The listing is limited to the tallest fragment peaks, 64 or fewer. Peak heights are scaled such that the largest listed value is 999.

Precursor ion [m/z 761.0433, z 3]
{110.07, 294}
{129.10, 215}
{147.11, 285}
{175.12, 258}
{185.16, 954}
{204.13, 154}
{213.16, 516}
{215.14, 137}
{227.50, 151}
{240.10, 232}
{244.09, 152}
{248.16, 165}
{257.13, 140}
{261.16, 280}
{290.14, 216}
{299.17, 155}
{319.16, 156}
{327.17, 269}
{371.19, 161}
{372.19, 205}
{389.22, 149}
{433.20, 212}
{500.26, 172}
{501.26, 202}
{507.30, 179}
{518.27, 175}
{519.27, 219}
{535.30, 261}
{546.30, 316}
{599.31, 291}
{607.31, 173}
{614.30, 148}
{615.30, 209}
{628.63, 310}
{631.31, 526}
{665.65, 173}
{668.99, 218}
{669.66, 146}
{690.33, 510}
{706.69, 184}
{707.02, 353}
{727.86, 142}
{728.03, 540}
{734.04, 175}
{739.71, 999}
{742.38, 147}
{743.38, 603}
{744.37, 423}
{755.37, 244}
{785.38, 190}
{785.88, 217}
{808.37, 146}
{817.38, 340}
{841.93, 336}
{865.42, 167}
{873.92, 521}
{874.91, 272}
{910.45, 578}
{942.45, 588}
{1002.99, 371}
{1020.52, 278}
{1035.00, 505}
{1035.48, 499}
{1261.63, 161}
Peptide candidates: {"VLGQHLDQEPAKREEQM[+15.9949]EK": "90%"}
Chemical formula: C95H157N29O34S
Precursor mass error: -3.8 ppm
Matched intensity: 56%
Bond coverage: 7 of 18
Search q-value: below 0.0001
Protein match: Involucrin (IVL, A0ABI0P6Q9)
Residues the ladder does not order: G3-Q4, D7-E9, P10-E18
Identified fragments:
p-CH4SO^3	739.71
a2	185.16
y15^2	942.45
y15-CH4SO^2	910.45
y18^3	728.03
y10^2	631.31
y14^2	873.92
b2	213.16
y17^3	690.33
y17^2	1035.00
y17-CH4SO^2	1002.99
y13^2	817.38
y14-CH4SO^2	841.93
immonium H	110.07
y10-CH4SO^2	599.31
y1	147.11
b9	1020.52
b5	535.30
p-NH3^3	755.37
y13-CH4SO^2 13C	785.88
y1-H2O	129.10
y13-CH4SO^2	785.38
a5	507.30
b5-NH3	518.27
y14-NH3^2	865.42
y10	1261.63
int(LGQ)	299.17
y13-H2O^2	808.37

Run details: The sample was obtained from Bos taurus. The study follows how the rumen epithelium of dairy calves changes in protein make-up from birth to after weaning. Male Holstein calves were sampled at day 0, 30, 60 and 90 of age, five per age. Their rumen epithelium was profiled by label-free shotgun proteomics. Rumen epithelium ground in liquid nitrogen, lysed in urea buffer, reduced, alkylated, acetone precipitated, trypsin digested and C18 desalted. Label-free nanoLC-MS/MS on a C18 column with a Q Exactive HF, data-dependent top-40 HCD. Sample conditions: strain: Holstein; material: rumen epithelium. Proteolytic enzyme: trypsin. Instrument: Q Exactive HF, HCD.